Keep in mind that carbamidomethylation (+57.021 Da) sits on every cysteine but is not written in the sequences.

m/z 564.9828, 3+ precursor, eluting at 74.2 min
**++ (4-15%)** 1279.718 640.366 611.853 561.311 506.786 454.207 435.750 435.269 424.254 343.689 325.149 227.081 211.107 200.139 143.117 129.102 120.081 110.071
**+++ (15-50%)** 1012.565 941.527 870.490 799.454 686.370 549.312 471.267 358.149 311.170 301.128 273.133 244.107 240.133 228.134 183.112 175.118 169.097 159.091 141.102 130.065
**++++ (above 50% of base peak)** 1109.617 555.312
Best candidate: INWGLPAAALHNFIR (prob. 99%)
Modified residues: none; Calculated monoisotopic mass: 1691.9260 Da; Precursor mass error: +0.3 ppm; Bond coverage: 12 of 14; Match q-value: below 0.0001; From protein: 10-formyltetrahydrofolate dehydrogenase (LOC116305890, A0A6P8IXC6); Position in protein: 237-251
Matched peaks: 555.31 -> y10 2+, 1109.62 -> y10, 686.37 -> y5, 159.09 -> imm W, 244.11 -> internal-WG, 941.53 -> y8, 228.13 -> b2, 870.49 -> y7, 799.45 -> y6, 1012.57 -> y9, 169.10 -> internal-PA, 240.13 -> internal-PAA, 311.17 -> internal-PAAA, 471.27 -> y8 2+, 301.13 -> internal-NW, 549.31 -> y4, 358.15 -> internal-NWG, 141.10 -> internal-PA-CO, 175.12 -> y1, 273.13 -> internal-NW-CO, 120.08 -> imm F, 211.11 -> b2-NH3, 506.79 -> y9 2+, 454.21 -> b4-NH3, 343.69 -> y5 2+, 110.07 -> imm H, 200.14 -> a2, 435.75 -> y7 2+, 424.25 -> internal-PAAAL, 611.85 -> y11 2+, 640.37 -> y12 2+, 561.31 -> internal-PAAALH, 1279.72 -> y12, 435.27 -> y3

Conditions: Taxon: Actinia fragacea. Sample conditions: material: nematocysts; extract: SDT buffer protein extract, trypsin digest. enzyme=trypsin. Data acquired on Q Exactive HF.